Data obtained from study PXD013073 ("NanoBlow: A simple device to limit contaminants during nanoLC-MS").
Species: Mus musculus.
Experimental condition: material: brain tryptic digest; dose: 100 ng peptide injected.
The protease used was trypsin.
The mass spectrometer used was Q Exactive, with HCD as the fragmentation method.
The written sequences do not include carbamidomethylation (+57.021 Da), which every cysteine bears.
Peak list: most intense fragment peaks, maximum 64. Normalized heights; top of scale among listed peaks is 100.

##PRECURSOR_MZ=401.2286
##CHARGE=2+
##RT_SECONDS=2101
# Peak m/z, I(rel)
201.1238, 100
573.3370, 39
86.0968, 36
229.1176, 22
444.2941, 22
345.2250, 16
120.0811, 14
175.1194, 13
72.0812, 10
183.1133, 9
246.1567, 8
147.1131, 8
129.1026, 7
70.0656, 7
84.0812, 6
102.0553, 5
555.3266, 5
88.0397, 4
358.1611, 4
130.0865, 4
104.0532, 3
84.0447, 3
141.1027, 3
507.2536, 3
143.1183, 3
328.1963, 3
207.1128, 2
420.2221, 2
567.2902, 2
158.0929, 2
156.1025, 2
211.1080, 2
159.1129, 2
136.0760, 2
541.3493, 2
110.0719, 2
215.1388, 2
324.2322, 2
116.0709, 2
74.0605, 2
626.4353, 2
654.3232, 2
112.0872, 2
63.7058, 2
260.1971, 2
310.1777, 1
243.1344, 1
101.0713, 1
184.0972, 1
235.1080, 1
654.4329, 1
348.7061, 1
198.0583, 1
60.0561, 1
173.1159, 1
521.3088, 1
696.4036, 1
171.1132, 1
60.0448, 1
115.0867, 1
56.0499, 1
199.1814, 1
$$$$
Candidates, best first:
- DLEVVAR, 99%
Elemental formula: C34H60N10O12; Precursor error: +4.3 ppm; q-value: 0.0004; Residues the ladder does not order: D1-L2
What each peak is:
m/z 72.0812: imm(V)
m/z 84.0447: imm(E-H2O)
m/z 86.0968: imm(L/I)
m/z 88.0397: a1
m/z 102.0553: imm(E)
m/z 112.0872: imm(R-NH3)
m/z 143.1183: internal VA-CO
m/z 158.0929: y1-NH3
m/z 171.1132: internal VA
m/z 175.1194: y1
m/z 201.1238: a2
m/z 211.1080: b2-H2O
m/z 215.1388: internal LE-CO
m/z 229.1176: b2
m/z 243.1344: internal LE
m/z 246.1567: y2
m/z 328.1963: y3-NH3
m/z 345.2250: y3
m/z 358.1611: b3
m/z 444.2941: y4
m/z 555.3266: y5-H2O
m/z 573.3370: y5